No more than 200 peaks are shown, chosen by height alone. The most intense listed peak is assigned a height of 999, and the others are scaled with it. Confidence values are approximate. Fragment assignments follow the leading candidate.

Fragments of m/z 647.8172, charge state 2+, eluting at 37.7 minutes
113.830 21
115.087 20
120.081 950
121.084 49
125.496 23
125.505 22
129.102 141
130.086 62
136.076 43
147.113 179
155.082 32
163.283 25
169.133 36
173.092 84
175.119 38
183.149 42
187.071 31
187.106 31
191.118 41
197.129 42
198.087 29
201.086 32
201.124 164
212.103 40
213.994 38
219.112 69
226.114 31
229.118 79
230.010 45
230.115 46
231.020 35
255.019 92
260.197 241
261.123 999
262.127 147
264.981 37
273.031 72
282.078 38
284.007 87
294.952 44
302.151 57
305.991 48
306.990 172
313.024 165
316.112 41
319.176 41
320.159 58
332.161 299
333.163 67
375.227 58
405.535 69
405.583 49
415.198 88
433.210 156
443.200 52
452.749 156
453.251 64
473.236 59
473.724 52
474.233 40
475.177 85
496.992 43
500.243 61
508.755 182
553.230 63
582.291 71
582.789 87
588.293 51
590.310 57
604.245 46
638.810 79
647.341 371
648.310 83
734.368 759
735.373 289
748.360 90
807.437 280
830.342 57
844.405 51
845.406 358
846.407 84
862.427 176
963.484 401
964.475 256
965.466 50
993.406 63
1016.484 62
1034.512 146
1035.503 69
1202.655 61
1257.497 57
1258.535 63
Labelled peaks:
m/z 147.113: y1 +K
m/z 260.197: y2 +L
m/z 375.227: y3 +D
m/z 590.310: y5 +SQ
m/z 734.368: y7 +SG
m/z 862.427: y8 +Q
m/z 963.484: y9 +T
m/z 1034.512: y10 +A
m/z 261.123: b2 +[Acetyl]-AF
m/z 332.161: b3 +A
m/z 433.210: b4 +T
m/z 129.102: y1-H2O
m/z 130.086: y1-NH3
m/z 845.406: y8-NH3
m/z 473.236: y9-H2O++
m/z 473.724: y9-NH3++
m/z 508.755: y10-H2O++
m/z 582.291: y11-H2O++
m/z 415.198: b4-H2O
m/z 638.810: prec-H2O++
m/z 155.082: AT-H2O internal
m/z 173.092: AT internal
m/z 191.118: FA-CO internal
m/z 201.124: DL-CO internal
m/z 212.103: TQ-H2O internal
m/z 219.112: FA internal
m/z 229.118: DL internal
m/z 230.115: TQ internal
m/z 302.151: FAT-H2O internal
m/z 320.159: FAT internal
m/z 120.081: immonium F
m/z 121.084: immonium F isotope
m/z 262.127: b2 isotope
m/z 333.163: b3 isotope
m/z 582.789: y11-H2O++ isotope
m/z 735.373: y7 isotope
m/z 846.407: y8-NH3 isotope
Rank 1: [Acetyl]-AFATQSGSQDLK (secure)
Molecular formula: C55H87N15O21
Calculated monoisotopic mass: 1293.6201 Da
Error: -0.2 ppm
Matched intensity: 64%
Cleavages seen: 8 of 11
Protein: Early growth response protein 1 (EGR1, P18146)
Residues: 294-305
Species: Homo sapiens
Precursor neutral mass: 1293.620 Da

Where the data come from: Organism(s): Homo sapiens. Cleavage enzyme: trypsin. The data were collected using HCD fragmentation.